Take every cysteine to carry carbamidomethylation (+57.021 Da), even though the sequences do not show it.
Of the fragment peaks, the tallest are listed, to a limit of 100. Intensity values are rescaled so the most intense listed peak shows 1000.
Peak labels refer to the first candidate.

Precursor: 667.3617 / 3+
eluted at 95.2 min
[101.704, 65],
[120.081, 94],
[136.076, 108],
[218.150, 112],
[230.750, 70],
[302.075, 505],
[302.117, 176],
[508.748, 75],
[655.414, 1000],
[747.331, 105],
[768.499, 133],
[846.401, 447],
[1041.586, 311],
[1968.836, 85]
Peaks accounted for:
218.150: y2
655.414: y6
768.499: y7
1041.586: y10
747.331: b6
846.401: b7
508.748: b9^2
Candidates, best first:
#1 M[Oxidation]DNKLEVIGSELPVLQAK 0.90
Molecular formula: C87H150N22O29S | Matched intensity: 66% | Bonds covered: 7 of 17 | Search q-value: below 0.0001 | Order taken from the database: M1-E6, S10-E11, P13-Q16, A17-K18

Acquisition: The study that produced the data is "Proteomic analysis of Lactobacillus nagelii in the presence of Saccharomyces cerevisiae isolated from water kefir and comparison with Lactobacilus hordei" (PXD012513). Sample conditions: organism: Liquorilactobacillus hordei; strain: TMW 1.1822; material: whole culture cells; treatment: none (single culture); time: 10 hour; medium: water kefir medium. Cleaved with trypsin. Precursors were fragmented using HCD; instrument: Q Exactive HF.